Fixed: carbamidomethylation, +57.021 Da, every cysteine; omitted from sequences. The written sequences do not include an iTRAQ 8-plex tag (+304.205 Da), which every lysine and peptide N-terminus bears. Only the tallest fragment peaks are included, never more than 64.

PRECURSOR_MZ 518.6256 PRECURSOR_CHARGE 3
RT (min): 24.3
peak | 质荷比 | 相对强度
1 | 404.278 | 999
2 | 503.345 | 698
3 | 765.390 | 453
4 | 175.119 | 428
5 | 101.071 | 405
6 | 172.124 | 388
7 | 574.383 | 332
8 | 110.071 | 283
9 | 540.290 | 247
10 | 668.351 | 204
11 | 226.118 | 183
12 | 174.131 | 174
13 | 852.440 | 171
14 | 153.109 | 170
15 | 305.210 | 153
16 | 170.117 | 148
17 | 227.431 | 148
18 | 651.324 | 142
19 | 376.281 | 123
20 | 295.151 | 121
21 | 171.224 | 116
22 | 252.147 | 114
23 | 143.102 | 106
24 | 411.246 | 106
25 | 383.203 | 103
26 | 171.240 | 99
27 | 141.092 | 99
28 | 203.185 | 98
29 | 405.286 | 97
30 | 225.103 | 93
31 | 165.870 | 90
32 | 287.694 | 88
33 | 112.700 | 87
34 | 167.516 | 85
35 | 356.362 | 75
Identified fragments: 175.119 y1 | 411.246 y3 | 540.290 y4 | 668.351 y5 | 765.390 y6 | 383.203 y6(2+) | 852.440 y7 | 404.278 b1 | 503.345 b2 | 574.383 b3 | 295.151 y2-NH3 | 651.324 y5-NH3 | 376.281 a1 | 226.118 int. PQ | 101.071 imm. Q | 110.071 imm. H
Proposed peptide: VVAQSPQEVHR - 0.99
PTMs: only the fixed ones
Molecular formula: C60[13C]7H112N21[15N]O20
Intensity explained: 67%
Cleavages seen: 9 of 10
Order not fixed by the main ion series: V9-H10

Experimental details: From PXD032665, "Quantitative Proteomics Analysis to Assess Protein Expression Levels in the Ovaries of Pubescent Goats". Material from Capra hircus was analysed. The sample: strain: Anhui white goat; material: ovary; itraq mix: prepubertal and pubertal ovaries. Proteins were proteolysed with trypsin. Recorded on Q Exactive HF.